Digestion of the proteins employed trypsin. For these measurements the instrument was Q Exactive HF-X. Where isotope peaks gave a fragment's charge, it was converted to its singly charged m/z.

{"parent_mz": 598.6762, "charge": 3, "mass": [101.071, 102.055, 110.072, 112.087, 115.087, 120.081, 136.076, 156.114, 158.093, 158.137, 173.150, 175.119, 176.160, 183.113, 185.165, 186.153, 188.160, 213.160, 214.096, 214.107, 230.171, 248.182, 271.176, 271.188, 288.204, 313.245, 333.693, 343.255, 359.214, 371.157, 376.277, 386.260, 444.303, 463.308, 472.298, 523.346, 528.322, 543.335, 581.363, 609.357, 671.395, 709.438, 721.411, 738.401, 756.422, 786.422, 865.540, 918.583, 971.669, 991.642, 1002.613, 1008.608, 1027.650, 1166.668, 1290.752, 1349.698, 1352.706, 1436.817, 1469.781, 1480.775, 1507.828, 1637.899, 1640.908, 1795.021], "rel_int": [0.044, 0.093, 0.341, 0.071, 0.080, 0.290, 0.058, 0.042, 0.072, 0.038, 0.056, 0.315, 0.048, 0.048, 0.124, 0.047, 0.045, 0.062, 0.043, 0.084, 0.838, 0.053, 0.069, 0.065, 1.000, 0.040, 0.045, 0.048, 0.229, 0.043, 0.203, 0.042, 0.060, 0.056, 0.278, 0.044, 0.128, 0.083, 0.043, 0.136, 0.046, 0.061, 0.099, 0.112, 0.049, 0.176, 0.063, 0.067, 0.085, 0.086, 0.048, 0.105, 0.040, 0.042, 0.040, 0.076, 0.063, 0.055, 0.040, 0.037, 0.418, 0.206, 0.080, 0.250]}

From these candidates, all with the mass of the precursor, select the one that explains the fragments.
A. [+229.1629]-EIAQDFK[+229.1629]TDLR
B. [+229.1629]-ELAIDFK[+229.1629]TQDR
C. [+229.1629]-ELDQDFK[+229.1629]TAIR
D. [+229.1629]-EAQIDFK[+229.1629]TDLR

A: [+229.1629]-EIAQDFK[+229.1629]TDLR.

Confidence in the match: secure, 99%
Ion assignments:
| m/z | ion |
|---|---|
| 101.071 | Imm-Q |
| 102.055 | Imm-E |
| 112.087 | Imm-R-NH3 |
| 120.081 | Imm-F |
| 158.093 | y_1-NH3 |
| 175.119 | y_1 |
| 230.171 | tag ion |
| 271.176 | y_2-NH3 |
| 288.204 | y_2 |
| 359.214 | b_1 |
| 444.303 | a_2 |
| 472.298 | b_2 |
| 543.335 | b_3 |
| 671.395 | b_4 |
| 721.411 | internal-DFK[+229.1629]T |
| 786.422 | b_5 |
| 1008.608 | y_6 |
| 1290.752 | b_7 |